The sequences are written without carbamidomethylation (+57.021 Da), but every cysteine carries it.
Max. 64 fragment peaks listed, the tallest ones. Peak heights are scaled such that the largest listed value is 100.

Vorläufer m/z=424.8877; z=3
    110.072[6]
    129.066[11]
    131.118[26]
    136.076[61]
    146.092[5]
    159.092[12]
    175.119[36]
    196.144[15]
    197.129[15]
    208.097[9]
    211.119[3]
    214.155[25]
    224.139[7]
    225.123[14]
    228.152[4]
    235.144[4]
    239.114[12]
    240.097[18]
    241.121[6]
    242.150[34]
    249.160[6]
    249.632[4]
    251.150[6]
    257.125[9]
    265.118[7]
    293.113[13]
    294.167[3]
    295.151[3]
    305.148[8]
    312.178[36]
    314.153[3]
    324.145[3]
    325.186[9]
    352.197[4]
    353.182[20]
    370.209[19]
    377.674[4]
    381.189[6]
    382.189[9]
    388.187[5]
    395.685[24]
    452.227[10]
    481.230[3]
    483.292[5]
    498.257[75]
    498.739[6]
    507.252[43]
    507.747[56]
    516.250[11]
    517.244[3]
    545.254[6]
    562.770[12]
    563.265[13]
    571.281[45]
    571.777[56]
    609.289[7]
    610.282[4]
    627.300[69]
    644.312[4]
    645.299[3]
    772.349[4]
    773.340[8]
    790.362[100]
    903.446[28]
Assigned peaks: immonium H = 110.072, immonium Y = 136.076, immonium W = 159.092, y1 = 175.119, a2 = 214.155, b2-H2O = 224.139, b2-NH3 = 225.123, y3-NH3++ = 241.121, b2 = 242.150, y3++ = 249.632, QQ internal = 257.125, YE-CO internal = 265.118, YE internal = 293.113, y2-H2O = 294.167, y2-NH3 = 295.151, y4-H2O++ = 305.148, y2 = 312.178, y4++ = 314.153, WH internal = 324.145, b3-H2O = 352.197, b3-NH3 = 353.182, b3 = 370.209, y5++ = 395.685, y6++ = 452.227, y3-NH3 = 481.230, b4 = 483.292, y3 = 498.257, y7-H2O++ = 507.252, y7-NH3++ = 507.747, y8-H2O++ = 571.281, y8-NH3++ = 571.777, y4-H2O = 609.289, y4 = 627.300, y5-H2O = 772.349, y5-NH3 = 773.340, y5 = 790.362, y6 = 903.446
Plausible peptides:
#1 IQQIYEWHR 0.99
Mods: none
Explained intensity: 79%
Protein: Rho guanine nucleotide exchange factor 25 (ARHGEF25, Q86VW2)
Protein's organism: Homo sapiens
Observed mass: 1271.641 Da
Order taken from the database: I1-Q2

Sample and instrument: The origin of the sample is Homo sapiens. Fragmentation was done with HCD.